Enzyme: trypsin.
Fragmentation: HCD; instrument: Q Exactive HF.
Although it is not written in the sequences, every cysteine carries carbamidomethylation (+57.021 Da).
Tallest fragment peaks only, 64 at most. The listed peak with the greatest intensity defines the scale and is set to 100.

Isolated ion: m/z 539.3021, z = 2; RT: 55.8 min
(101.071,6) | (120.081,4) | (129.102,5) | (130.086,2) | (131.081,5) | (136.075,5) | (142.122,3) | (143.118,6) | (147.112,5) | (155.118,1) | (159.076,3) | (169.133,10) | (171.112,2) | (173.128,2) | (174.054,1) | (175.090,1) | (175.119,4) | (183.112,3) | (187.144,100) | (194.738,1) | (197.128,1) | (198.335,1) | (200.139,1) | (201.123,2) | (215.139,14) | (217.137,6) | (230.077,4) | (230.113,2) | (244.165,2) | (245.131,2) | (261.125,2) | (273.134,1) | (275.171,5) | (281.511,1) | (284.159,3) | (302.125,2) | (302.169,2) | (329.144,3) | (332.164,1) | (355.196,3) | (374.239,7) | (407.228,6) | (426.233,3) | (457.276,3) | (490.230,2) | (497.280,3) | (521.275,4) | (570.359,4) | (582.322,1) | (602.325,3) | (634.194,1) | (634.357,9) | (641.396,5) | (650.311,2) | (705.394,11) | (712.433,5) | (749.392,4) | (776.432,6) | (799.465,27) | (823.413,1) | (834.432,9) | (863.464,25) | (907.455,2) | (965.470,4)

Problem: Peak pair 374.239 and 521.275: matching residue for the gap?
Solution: The gap amounts to 147.036; the matching residue is methionine (M) with oxidation at residue mass 147.035.

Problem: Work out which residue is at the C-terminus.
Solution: Lysine (K).

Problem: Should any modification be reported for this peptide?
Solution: Yes; oxidation on M7.

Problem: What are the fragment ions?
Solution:
ion	m/z
y1 +K	147.11
y3 +GA	275.17
y4 +V	374.24
y5 +M[Oxidation]	521.28
y6 +L	634.36
y7 +A	705.39
y8 +A	776.43
y9 +S	863.46
b2 +TL	215.14
b3 +S	302.17
y1-H2O	129.10
y1-NH3	130.09
y2-H2O	200.14
y2-NH3	201.12
y5-CH4SO	457.28
y6-CH4SO	570.36
y7-CH4SO	641.40
y8-CH4SO	712.43
y9-CH4SO	799.47
b2-H2O	197.13
b3-H2O	284.16
b4-H2O	355.20
b5-H2O	426.23
a2	187.14
int(SA-CO)	131.08
int(SA)	159.08
int(SAA)	230.11
int(LM[Oxidation])	261.13
int(ALM[Oxidation])	332.16

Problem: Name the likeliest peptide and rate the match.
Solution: TLSAALM[Oxidation]VGAK (99%)

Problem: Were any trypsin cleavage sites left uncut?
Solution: Missed sites: 0.

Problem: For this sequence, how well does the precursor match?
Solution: From the calculated m/z, 539.3023, an error of -0.3 ppm follows.